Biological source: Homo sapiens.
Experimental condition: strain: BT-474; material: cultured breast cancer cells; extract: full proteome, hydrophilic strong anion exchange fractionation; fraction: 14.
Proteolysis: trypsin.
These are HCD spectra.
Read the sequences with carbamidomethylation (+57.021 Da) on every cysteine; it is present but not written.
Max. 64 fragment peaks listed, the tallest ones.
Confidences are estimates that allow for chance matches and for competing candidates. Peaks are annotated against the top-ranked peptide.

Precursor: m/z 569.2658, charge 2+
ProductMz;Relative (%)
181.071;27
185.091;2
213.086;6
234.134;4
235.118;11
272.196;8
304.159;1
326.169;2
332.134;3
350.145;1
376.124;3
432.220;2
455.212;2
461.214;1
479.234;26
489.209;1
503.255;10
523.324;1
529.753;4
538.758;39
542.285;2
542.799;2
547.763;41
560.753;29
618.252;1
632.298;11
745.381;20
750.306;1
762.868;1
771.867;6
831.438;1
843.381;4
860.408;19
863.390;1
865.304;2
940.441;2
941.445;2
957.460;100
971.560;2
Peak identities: 304.159: y2, 432.220: y3, 503.255: y4, 632.298: y5, 745.381: y6, 860.408: y7, 957.460: y8, 479.234: y8^2, 181.071: b1, 843.381: y7-NH3, 940.441: y8-NH3, 560.753: p-NH3^2, 185.091: internal-PD-CO, 213.086: internal-PD, 326.169: internal-PDI, 455.212: internal-PDIE, 941.445: y8-NH3 M+1
What it could be:
* [+43.0058]-HPDIEAQER | 0.99
Monoisotopic mass: 1136.5210 Da | Error: -3.5 ppm | Matched intensity: 66% | Measured neutral mass: 1136.517 Da